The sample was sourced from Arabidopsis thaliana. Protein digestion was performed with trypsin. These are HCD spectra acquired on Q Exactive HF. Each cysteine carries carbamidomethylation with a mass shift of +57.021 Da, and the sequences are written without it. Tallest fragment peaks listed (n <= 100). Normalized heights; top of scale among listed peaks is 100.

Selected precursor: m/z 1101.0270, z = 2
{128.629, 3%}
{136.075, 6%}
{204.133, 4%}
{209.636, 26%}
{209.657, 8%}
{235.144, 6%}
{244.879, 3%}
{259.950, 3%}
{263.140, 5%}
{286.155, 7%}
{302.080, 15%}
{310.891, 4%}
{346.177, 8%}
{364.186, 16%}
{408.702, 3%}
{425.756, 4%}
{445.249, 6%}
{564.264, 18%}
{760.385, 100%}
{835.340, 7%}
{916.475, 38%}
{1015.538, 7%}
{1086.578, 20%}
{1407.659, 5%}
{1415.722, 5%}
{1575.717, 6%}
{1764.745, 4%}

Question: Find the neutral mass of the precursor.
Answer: Subtract 1.00728 from the m/z and multiply the result by 2: 2200.039 Da.

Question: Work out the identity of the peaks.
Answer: 204.133 y2 +GK; 564.264 y6; 760.385 y8 +PV; 916.475 y10 +GV; 1015.538 y11 +V; 1086.578 y12 +A; 1415.722 y15 +DDV; 1575.717 y16 +C; 263.140 b2 +YV; 364.186 b3 +T; 346.177 b3-H2O; 445.249 b4-H2O; 235.144 a2; 136.075 imm Y

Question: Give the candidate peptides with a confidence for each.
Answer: YVTVYCDDVAVGVPVSSGEGK
Match probability: 0.99

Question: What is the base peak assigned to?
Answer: Peak at m/z 760.385, assigned y8: the last 8 residues (PVSSGEGK), charge 1+.

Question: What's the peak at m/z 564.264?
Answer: The peak at m/z 564.264 comes from y6, that is, the last 6 residues (SSGEGK), charge 1+.

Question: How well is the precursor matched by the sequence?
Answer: The theoretical m/z is 1101.0252, which gives an error of +1.7 ppm.